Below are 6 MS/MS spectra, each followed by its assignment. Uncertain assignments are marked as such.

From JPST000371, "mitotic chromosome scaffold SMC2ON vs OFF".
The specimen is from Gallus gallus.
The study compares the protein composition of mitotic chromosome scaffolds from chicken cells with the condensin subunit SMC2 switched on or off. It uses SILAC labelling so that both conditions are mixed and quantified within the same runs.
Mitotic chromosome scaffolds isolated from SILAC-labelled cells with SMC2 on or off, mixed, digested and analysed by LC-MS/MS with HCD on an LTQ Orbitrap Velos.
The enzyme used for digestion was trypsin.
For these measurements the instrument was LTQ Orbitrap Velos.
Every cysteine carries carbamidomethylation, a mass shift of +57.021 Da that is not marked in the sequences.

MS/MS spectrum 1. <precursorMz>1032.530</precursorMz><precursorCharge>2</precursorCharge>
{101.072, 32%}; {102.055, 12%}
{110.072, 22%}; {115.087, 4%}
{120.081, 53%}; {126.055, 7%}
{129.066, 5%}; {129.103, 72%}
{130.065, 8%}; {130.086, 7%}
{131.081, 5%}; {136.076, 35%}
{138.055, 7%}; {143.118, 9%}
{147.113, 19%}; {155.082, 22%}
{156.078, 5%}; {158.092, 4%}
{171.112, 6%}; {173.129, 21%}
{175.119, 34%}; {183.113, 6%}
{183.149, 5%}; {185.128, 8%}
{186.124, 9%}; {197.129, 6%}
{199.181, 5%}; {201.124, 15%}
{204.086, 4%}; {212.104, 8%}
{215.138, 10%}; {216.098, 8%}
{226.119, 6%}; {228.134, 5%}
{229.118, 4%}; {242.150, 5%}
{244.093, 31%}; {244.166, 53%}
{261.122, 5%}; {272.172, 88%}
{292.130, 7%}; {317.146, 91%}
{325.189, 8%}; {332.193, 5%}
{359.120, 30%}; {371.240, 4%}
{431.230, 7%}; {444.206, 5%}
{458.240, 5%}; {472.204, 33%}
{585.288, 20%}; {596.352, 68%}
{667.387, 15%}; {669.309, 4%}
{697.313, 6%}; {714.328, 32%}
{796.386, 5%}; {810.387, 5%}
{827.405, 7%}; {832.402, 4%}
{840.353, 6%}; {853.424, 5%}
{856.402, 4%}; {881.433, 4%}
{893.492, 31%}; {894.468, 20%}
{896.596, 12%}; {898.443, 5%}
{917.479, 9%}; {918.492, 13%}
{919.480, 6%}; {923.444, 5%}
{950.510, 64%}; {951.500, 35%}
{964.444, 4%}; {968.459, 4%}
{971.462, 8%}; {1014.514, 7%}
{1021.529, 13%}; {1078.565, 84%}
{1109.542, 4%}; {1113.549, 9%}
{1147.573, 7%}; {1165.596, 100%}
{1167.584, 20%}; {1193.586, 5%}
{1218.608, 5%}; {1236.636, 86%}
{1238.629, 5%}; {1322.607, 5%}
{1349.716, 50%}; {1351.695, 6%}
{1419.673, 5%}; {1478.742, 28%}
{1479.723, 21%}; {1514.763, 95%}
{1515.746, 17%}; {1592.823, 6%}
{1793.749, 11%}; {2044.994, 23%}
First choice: NEDLLELASGAGPEAPQVPR with an M+1 precursor
Chance of being right: 0.99
Chemical formula: C88H143N25O32
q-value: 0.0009
Order not shown by the fragments: N1-E2, G10-A11, P13-E14, P16-Q17
Explained peaks: 175.119 y1 +R; 272.172 y2 +P; 371.240 y3 +V; 596.352 y5 +PQ; 667.387 y6 +A; 893.492 y8 +PE; 950.510 y9 +G; 1078.565 y11 +GA; 1165.596 y12 +S; 1236.636 y13 +A; 1349.716 y14 +L; 244.093 b2 +NE; 359.120 b3 +D; 472.204 b4 +L; 585.288 b5 +L; 714.328 b6 +E; 898.443 b8 +LA; 1113.549 b11 +SGA; 158.092 y1-17; 810.387 b7-17; 881.433 b8-17; 968.459 b9-17; 216.098 a2; 444.206 a4; 129.066 GA internal; 155.082 GP internal; 185.128 LA internal; 197.129 VP internal; 201.124 DL-28 internal; 226.119 PQ internal; 228.134 QV internal; 229.118 DL internal; 325.189 PQV internal; 101.072 Imm-Q; 102.055 Imm-E

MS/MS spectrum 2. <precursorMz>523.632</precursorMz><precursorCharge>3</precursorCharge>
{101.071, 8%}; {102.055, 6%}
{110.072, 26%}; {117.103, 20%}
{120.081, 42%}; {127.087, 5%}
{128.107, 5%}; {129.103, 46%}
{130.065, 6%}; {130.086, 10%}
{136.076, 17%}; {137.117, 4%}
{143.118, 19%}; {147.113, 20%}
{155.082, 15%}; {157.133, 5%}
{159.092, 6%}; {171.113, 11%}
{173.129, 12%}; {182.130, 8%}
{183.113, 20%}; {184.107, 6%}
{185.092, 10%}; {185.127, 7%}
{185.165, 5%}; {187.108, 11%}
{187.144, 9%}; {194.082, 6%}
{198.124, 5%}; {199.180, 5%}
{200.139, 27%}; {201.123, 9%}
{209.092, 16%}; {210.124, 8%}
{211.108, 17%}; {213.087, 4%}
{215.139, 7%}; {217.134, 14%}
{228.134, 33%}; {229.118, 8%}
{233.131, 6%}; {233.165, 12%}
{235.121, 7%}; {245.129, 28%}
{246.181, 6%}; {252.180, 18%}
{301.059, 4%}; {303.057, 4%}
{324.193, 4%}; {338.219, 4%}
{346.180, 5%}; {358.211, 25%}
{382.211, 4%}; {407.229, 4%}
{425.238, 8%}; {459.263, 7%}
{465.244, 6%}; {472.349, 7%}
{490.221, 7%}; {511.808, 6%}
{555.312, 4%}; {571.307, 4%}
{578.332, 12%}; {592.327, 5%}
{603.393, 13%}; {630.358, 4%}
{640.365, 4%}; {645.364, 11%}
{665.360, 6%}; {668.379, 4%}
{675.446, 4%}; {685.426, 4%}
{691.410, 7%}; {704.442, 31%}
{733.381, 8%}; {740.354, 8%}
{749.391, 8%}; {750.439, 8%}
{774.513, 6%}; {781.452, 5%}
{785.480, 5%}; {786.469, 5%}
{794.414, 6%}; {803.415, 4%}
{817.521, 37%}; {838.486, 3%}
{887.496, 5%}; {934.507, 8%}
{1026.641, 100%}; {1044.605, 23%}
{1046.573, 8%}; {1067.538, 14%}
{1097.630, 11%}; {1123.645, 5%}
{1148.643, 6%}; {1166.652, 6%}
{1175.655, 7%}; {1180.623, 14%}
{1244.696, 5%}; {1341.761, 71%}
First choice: VQPFLPHWLAQPK(+8)
Chance of being right: 0.98
Chemical formula: C71[13C]6H113N17[15N]2O16
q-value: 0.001
Order not shown by the fragments: V1-Q2, L5-P6, W8-Q11, P12-K13
Explained peaks: 252.180 y2 +PK(+8); 750.439 y6; 887.496 y7 +H; 1097.630 y9 +LP; 1244.696 y10 +F; 1341.761 y11 +P; 228.134 b2 +VQ; 137.117 y1-18; 210.124 b2-18; 211.108 b2-17; 665.360 b6-17; 200.139 a2; 358.211 PFL internal; 592.327 PFLPH internal; 733.381 PHWLAQ internal; 101.071 Imm-Q; 110.072 Imm-H; 120.081 Imm-F; 159.092 Imm-W

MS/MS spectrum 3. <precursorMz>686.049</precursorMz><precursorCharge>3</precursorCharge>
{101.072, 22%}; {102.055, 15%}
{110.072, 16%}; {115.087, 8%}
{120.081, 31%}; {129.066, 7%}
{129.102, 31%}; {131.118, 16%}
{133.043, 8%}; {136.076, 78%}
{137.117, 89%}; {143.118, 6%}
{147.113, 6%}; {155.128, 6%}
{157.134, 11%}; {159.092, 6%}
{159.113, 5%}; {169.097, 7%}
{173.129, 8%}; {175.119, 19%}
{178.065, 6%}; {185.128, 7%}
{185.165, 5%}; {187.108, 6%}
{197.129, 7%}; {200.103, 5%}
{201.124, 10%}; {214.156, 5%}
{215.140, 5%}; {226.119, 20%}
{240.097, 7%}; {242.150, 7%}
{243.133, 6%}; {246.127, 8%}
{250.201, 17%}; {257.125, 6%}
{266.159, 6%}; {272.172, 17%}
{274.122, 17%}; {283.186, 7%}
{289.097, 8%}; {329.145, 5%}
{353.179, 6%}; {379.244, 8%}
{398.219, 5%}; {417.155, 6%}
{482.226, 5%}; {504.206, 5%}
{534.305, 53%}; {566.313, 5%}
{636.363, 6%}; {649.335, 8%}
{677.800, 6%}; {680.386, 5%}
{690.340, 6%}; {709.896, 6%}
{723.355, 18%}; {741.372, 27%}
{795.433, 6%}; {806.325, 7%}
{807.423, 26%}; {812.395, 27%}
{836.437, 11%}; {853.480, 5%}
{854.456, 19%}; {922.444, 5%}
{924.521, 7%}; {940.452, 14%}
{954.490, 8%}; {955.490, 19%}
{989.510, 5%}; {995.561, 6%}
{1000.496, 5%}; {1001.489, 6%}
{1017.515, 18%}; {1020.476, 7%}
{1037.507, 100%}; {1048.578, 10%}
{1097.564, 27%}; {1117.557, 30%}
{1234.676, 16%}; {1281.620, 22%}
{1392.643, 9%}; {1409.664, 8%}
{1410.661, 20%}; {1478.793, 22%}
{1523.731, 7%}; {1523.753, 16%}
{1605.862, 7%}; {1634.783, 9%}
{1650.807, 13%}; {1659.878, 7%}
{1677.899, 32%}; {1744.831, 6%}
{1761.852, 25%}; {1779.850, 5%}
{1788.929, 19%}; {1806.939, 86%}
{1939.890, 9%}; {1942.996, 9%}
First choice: LK(+8)EAQMLSVEVER(+10)LEQK(+8)
Chance of being right: 0.65
Explained peaks: 155.128 y1 +K(+8); 283.186 y2 +Q; 1048.578 y8; 1234.676 y10 +SV; 1478.793 y12 +ML; 1677.899 y14 +AQ; 1806.939 y15 +E; 250.201 b2 +LK(+8); 379.244 b3 +E; 137.117 y1-18; 266.159 y2-17; 1659.878 y14-18; 1788.929 y15-18; 101.072 Imm-Q; 102.055 Imm-E

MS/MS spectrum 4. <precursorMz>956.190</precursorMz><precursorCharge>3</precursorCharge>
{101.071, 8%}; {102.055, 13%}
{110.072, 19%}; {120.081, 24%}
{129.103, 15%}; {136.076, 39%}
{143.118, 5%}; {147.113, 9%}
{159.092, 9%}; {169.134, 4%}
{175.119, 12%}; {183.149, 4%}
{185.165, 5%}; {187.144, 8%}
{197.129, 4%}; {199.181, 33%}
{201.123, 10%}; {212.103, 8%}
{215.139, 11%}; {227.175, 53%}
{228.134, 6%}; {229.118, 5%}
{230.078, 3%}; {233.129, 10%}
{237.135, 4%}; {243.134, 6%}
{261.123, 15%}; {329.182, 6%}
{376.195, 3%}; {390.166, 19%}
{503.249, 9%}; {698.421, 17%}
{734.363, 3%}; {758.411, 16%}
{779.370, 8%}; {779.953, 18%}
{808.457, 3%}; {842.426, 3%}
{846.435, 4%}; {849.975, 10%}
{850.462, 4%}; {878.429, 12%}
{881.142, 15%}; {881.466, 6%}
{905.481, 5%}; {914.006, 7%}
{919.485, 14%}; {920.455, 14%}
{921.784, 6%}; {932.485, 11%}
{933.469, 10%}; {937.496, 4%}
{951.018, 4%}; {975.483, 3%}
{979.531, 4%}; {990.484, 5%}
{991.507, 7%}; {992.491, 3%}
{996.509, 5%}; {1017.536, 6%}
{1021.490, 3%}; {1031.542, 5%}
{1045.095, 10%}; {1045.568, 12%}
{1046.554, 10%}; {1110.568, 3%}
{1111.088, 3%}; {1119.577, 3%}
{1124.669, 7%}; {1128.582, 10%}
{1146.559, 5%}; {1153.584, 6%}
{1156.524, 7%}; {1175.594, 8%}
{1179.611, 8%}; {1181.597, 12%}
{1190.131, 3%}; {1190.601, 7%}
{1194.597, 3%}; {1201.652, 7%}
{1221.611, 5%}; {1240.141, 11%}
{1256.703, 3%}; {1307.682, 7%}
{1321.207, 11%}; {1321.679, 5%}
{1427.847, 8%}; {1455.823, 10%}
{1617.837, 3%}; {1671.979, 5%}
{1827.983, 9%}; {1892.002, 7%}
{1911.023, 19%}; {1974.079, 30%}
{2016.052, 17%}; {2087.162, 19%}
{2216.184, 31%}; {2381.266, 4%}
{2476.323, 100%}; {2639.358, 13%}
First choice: ILYPYELFQSGVSLMGIQKPNLNLK with an M+1 precursor
Chance of being right: 0.99
Chemical formula: C134H213N31O36S
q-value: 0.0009
Order not shown by the fragments: P4-Y5, S10-V12, S13-M15, G16-K19, P20-N21, L22-L24
Explained peaks: 147.113 y1 +K; 698.421 y6; 1124.669 y10; 1455.823 y13 +SLM; 849.975 y16^2+ +SGV; 914.006 y17^2+ +Q; 1974.079 y18 +F; 2087.162 y19 +L; 2216.184 y20 +E; 2476.323 y22 +PY; 2639.358 y23 +Y; 227.175 b2 +IL; 1190.131 b21^2+; 129.103 y1-18; 905.481 y17-17^2+; 1181.597 b21-17^2+; 199.181 a2; 390.166 PYE internal; 503.249 PYEL internal; 101.071 Imm-Q; 102.055 Imm-E; 120.081 Imm-F; 136.076 Imm-Y

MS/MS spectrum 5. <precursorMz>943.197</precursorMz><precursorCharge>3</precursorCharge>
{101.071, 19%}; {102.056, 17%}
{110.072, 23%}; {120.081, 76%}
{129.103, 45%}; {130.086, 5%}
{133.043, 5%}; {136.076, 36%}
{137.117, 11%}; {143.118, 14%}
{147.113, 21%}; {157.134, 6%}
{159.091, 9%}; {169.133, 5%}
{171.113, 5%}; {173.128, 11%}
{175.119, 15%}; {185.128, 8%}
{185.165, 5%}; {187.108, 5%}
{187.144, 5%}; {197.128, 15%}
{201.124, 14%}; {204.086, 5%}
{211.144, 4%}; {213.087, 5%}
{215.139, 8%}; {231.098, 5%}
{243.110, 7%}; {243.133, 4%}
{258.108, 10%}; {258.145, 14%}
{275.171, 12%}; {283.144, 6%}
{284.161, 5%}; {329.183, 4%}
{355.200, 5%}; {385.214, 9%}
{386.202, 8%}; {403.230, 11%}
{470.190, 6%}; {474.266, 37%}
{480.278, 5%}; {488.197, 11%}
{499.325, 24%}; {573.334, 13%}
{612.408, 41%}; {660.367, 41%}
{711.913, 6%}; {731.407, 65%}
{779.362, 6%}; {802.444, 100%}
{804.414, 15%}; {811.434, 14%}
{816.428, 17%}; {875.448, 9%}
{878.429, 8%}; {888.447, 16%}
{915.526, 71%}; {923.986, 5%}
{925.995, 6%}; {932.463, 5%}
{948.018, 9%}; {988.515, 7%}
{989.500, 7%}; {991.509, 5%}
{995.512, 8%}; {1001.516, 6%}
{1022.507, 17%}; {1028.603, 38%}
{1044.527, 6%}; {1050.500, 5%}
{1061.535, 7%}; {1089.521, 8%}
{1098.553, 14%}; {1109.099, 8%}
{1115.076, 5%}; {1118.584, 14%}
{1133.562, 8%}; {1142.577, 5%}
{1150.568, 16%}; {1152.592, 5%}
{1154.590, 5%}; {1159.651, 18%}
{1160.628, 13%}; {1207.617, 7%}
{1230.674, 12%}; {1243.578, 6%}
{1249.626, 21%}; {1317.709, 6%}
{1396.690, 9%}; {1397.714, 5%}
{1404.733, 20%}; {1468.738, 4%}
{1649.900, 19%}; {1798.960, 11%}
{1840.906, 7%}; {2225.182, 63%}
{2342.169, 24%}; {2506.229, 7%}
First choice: IKGTVLPVSTIQNASSAMLIAASVAQQK with an M+1 precursor
Chance of being right: 0.98
Chemical formula: C123H216N34O39S
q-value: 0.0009
Order not shown by the fragments: I1-V5, P7-A14
Explained peaks: 147.113 y1 +K; 275.171 y2 +Q; 403.230 y3 +Q; 474.266 y4 +A; 573.334 y5 +V; 660.367 y6 +S; 731.407 y7 +A; 802.444 y8 +A; 915.526 y9 +I; 1028.603 y10 +L; 1159.651 y11 +M; 1230.674 y12 +A; 1317.709 y13 +S; 1404.733 y14 +S; 499.325 b5; 612.408 b6 +L; 711.913 b14^2+; 1798.960 b18; 129.103 y1-18; 130.086 y1-17; 258.145 y2-17; 386.202 y3-17; 1001.516 y20-17^2+; 1649.900 b17-18; 948.018 b19-17^2+; 143.118 VA-28 internal; 157.134 IA-28 internal; 169.133 PV-28 internal; 171.113 VA internal; 173.128 TV-28 internal; 185.128 IA internal; 187.108 VS internal; 187.144 TI-28 internal; 197.128 PV internal; 201.124 TV internal; 211.144 LP internal; 215.139 TI internal; 243.110 QN internal; 284.161 PVS internal; 329.183 AASV internal; 101.071 Imm-Q

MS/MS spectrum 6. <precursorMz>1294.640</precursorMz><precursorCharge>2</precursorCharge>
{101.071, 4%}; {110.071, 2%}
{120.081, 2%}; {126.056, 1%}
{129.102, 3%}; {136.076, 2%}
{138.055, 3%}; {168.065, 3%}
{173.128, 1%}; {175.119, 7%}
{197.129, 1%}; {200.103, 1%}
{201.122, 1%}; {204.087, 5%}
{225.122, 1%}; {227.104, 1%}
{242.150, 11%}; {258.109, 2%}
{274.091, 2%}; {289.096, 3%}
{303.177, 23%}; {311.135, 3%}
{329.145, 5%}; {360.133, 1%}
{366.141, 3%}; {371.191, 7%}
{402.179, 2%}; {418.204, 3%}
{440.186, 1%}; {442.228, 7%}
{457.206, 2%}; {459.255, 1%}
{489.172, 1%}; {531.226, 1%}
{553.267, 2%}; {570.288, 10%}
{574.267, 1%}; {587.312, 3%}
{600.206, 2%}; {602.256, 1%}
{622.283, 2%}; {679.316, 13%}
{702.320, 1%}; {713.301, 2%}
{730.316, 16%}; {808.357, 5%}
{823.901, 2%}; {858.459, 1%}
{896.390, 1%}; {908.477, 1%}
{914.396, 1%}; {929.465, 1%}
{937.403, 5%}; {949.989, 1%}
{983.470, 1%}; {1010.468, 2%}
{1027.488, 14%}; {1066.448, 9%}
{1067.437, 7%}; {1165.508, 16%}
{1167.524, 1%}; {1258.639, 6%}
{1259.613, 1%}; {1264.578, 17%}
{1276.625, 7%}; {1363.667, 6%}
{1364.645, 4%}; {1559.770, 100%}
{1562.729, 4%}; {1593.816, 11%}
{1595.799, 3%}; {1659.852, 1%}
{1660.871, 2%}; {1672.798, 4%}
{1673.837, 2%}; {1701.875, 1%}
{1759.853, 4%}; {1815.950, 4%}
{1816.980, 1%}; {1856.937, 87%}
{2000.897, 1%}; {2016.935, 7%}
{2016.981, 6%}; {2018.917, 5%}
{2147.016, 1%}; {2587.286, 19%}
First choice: LQEAQCPSLPVVVVEEEGGFDQR with an M+2 precursor
Chance of being right: 0.90
Chemical formula: C111H176N30O39S
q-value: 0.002
Order not shown by the fragments: L1-Q2, P7-S8, P10-V12, G18-F20
Explained peaks: 175.119 y1 +R; 303.177 y2 +Q; 418.204 y3 +D; 679.316 y6 +GGF; 808.357 y7 +E; 937.403 y8 +E; 1066.448 y9 +E; 1165.508 y10 +V; 1264.578 y11 +V; 1559.770 y14 +PVV; 1856.937 y17 +PSL; 2016.981 y18 +C; 242.150 b2 +LQ; 371.191 b3 +E; 442.228 b4 +A; 570.288 b5 +Q; 730.316 b6 +C; 914.396 b8 +PS; 1027.488 b9 +L; 225.122 b2-17; 553.267 b5-17; 713.301 b6-17; 896.390 b8-18; 1010.468 b9-17; 702.320 a6; 173.128 SL-28 internal; 197.129 PV internal; 200.103 AQ internal; 201.122 SL internal; 258.109 QE internal; 289.096 QC internal; 311.135 QEA-18 internal; 329.145 QEA internal; 360.133 AQC internal; 457.206 QEAQ internal; 489.172 EAQC internal; 101.071 Imm-Q; 120.081 Imm-F